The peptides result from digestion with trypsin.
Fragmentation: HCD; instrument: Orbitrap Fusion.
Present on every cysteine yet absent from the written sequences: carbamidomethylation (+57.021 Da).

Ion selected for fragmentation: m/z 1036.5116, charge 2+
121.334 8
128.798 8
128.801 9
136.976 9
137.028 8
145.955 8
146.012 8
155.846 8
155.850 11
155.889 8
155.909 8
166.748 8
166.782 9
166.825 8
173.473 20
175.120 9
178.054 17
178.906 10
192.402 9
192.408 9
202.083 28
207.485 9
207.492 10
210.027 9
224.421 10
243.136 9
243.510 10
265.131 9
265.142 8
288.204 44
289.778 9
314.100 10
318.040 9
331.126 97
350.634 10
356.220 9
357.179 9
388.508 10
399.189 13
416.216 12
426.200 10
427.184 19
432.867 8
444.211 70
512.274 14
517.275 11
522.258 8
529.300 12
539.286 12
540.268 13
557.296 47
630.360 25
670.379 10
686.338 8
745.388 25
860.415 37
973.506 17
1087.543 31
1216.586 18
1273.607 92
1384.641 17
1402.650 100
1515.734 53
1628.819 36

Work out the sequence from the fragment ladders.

For the precursor at m/z 1036.5116 in charge state 2+, the neutral mass is 2071.009 Da.

For the y series, read from the C-terminus and start from water plus a proton (19.018):
y1 175.120: +156.102 = R
y2 288.204: +113.084 = L/I
y4 517.275: +229.071 = perhaps D + N (order unknown)
y5 630.360: +113.085 = L/I
y6 745.388: +115.028 = D
y7 860.415: +115.027 = D
y8 973.506: +113.091 = L/I
y9 1087.543: +114.037 = N
y10 1216.586: +129.043 = E
y11 1273.607: +57.021 = G
y12 1402.650: +129.043 = E
y13 1515.734: +113.084 = L/I
y14 1628.819: +113.085 = L/I
Between the last y ion and the whole peptide (MH+): 443.20 = unidentified residues

b ions read from the N-terminal end; the starting point is a proton (1.007):
b2 202.083: +201.076 = perhaps N + S (order unknown)
b3 331.126: +129.043 = E
b4 444.211: +113.085 = L/I
b5 557.296: +113.085 = L/I
b6 670.379: +113.083 = L/I

That gives [gap 201.076]ELLLEGENLDDL[gap 229.071]LR; these steps do not settle the rest. L = Leu or Ile.

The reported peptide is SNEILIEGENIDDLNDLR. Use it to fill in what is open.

201.076: SN, 201.075 by calculation
229.071: ND, 229.070 by calculation
Peptide mass: 2071.007 Da (calculated).

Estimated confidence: 0.99
Explained peaks: 175.120 (y1) | 202.083 (b2) | 243.136 (int(EI)) | 288.204 (y2) | 314.100 (b3-NH3) | 331.126 (b3) | 356.220 (int(EIL)) | 357.179 (int(NEI)) | 416.216 (a4) | 426.200 (b4-H2O) | 427.184 (b4-NH3) | 444.211 (b4) | 517.275 (y4) | 529.300 (a5) | 539.286 (b5-H2O) | 540.268 (b5-NH3) | 557.296 (b5) | 630.360 (y5) | 670.379 (b6) | 745.388 (y6) | 860.415 (y7) | 973.506 (y8) | 1087.543 (y9) | 1216.586 (y10) | 1273.607 (y11) | 1384.641 (y12-H2O) | 1402.650 (y12) | 1515.734 (y13) | 1628.819 (y14)